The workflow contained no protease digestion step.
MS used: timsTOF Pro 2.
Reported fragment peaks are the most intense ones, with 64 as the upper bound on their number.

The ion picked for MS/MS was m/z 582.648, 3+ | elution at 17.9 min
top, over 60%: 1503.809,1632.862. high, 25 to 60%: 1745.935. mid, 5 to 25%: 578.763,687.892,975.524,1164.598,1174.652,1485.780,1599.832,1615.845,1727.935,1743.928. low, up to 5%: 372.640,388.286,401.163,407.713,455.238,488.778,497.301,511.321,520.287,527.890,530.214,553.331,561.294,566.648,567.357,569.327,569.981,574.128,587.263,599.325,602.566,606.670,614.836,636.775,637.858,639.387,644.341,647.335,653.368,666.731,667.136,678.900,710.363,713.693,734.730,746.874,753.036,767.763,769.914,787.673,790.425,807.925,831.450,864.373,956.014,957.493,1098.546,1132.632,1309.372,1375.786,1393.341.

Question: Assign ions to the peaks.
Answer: y3 +KLK (388.286), y8 (975.524), y10 +AK (1174.652), y12²⁺ +TV (687.892), y13 +E (1503.809), y14 +E (1632.862), b14 (1599.832), y14-H2O²⁺ (807.925), precursor (1745.935)

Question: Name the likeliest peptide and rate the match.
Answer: {"IEETVAKEEESLKLK": "strong"}

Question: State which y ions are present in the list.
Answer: y3, y8, y10, y12, y13 and y14.